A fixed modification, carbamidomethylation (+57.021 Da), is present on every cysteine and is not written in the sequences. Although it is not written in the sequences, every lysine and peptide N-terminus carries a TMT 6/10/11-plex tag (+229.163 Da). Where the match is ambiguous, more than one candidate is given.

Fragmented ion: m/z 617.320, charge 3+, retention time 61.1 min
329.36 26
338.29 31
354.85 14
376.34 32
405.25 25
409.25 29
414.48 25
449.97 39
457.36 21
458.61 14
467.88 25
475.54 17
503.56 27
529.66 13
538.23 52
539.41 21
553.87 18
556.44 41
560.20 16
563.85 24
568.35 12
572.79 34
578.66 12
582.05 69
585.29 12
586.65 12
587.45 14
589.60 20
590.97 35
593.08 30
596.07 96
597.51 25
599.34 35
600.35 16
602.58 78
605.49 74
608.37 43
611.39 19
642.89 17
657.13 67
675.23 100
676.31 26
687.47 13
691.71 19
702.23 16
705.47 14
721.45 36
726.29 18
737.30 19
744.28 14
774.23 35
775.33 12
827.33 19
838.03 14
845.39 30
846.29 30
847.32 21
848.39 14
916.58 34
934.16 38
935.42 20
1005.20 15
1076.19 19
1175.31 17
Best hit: INVTSTACVHEFSR (very strong, 99%)
Modified residues: only the fixed ones; Elemental formula: C76[13C]4H129N22[15N]O25S; Explained intensity: 44%; Cleavages seen: 10 of 13; Taxon: Homo sapiens; Order not shown by the fragments: I1-N2, F12-R14
Ion assignments: 338.29 is y5++, 409.25 is y3, 449.97 is b7-H2O++, 457.36 is b2, 458.61 is b7++ or y7-H2O++, 467.88 is y7++, 503.56 is y8++ or y13+++, 538.23 is y4, 539.41 is y4 iso1, 553.87 is y9++, 556.44 is b3, 597.51 is y10++, 611.39 is p-H2O+++, 657.13 is b10++ or b4, 675.23 is y5, 676.31 is y5 iso1, 721.45 is b11++, 726.29 is b5-H2O, 744.28 is b5, 774.23 is y6, 775.33 is y6 iso1, 827.33 is b6-H2O, 845.39 is b6, 916.58 is b7, 934.16 is y7, 1005.20 is y8

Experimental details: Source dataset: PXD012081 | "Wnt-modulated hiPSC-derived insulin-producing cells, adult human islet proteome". organism=Homo sapiens. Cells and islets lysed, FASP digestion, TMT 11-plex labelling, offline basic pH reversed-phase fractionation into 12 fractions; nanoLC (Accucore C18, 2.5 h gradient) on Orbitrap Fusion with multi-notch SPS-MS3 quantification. Experimental condition: run type: fraction series; material: hiPSC-derived pancreatic endocrine cells and adult pancreatic islets (mixed in TMT pool); extract: basic pH reversed-phase peptide fraction. The proteins were cleaved with trypsin. Recorded with CID fragmentation (instrument: Orbitrap Fusion). Expect fragment mass errors of up to 0.5 m/z.